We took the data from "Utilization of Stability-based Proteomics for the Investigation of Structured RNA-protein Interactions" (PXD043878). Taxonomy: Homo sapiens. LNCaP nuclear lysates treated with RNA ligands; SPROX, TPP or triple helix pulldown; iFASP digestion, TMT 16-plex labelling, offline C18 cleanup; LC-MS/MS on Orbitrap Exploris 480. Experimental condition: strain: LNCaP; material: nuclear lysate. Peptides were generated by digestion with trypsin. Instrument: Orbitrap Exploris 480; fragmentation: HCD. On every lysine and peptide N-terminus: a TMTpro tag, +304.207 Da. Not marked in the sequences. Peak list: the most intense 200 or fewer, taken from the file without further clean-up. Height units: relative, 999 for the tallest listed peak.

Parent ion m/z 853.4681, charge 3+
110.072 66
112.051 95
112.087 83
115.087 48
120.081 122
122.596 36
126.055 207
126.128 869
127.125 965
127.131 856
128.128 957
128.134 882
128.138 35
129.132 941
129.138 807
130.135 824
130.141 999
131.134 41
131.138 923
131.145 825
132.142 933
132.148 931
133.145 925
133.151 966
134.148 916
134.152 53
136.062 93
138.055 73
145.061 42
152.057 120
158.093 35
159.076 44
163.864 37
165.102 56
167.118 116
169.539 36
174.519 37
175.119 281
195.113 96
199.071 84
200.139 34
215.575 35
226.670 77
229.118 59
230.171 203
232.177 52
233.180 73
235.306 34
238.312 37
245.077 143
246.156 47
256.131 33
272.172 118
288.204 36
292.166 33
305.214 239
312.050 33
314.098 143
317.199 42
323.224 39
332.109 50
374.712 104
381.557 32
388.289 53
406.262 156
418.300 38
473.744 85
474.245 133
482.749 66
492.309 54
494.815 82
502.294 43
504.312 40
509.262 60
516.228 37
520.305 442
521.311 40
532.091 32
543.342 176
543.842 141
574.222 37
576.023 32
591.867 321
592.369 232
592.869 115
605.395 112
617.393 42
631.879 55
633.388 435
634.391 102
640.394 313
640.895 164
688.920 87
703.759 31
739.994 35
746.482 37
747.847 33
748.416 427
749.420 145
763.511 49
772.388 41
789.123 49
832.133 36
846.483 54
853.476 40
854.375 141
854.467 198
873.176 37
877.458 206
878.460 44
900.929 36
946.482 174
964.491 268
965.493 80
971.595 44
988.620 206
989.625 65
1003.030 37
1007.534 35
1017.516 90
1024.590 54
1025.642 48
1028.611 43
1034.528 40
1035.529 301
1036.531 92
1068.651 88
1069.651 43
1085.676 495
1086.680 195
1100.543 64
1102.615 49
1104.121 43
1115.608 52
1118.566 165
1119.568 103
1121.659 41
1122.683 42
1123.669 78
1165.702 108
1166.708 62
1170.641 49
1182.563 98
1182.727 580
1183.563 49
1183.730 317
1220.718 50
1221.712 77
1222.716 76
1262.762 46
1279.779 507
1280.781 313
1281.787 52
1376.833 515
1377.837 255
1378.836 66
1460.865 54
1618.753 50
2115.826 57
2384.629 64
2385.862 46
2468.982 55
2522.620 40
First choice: TNIDESAM[Oxidation]PPPPPQGVKR (99%)
Theoretical neutral mass: 2557.3820 Da; Mass error: +0.2 ppm; Explained intensity: 84%; Bonds covered: 14 of 17; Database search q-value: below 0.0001; From protein: Double-strand-break repair protein rad21 homolog (RAD21, O60216); Protein positions: 461-478; Protein's organism: Homo sapiens; Order not fixed by the main ion series: P13-Q14, G15-K17
Peak identities: immonium R-17 (112.09), tag reporter (126.13), tag reporter (127.13), tag reporter (127.13), tag reporter (128.13), tag reporter (128.13), tag reporter (128.14), tag reporter (129.13), tag reporter (129.14), tag reporter (130.14), tag reporter (130.14), tag reporter (131.13), tag reporter (131.14), tag reporter (131.15), tag reporter (132.14), tag reporter (132.15), tag reporter (133.15), tag reporter (133.15), tag reporter (134.15), tag reporter (134.15), y1-17 (158.09), int SA (159.08), int PP-28 (167.12), y1 (175.12), int PP (195.11), int ID (229.12), int DE (245.08), int PPP (292.17), tag ion (305.21), int DES-18 (314.10), int DES (332.11), b1 (406.26), a2 (492.31), y6^2 (494.82), b2-18 (502.29), b2 (520.31), b2 isotope (521.31), y7^2 (543.34), y7^2 isotope (543.84), y8^2 (591.87), y8^2 isotope (592.37), y8^2 2nd isotope (592.87), a3 (605.40), y9-17^2 (631.88), b3 (633.39), b3 isotope (634.39), y9^2 (640.39), y9^2 isotope (640.90), y10^2 (688.92), y4-17 (746.48), b4 (748.42), b4 isotope (749.42), y4 (763.51), parent-64^3 (832.13), b5 (877.46), b5 isotope (878.46), b6-18 (946.48), b6 (964.49), b6 isotope (965.49), y6-17 (971.60), y6 (988.62), y6 isotope (989.63), a7 (1007.53), b7-18 (1017.52), b7 (1035.53), b7 isotope (1036.53), y7-17 (1068.65), y7-17 isotope (1069.65), y7 (1085.68), y7 isotope (1086.68), b8-64 (1118.57), b8-64 isotope (1119.57), y8-17 (1165.70), y8-17 isotope (1166.71), b8 (1182.56), y8 (1182.73), b8 isotope (1183.56), y8 isotope (1183.73), y9-17 (1262.76), y9 (1279.78), y9 isotope (1280.78), y9 2nd isotope (1281.79), y10 (1376.83), y10 isotope (1377.84), y10 2nd isotope (1378.84)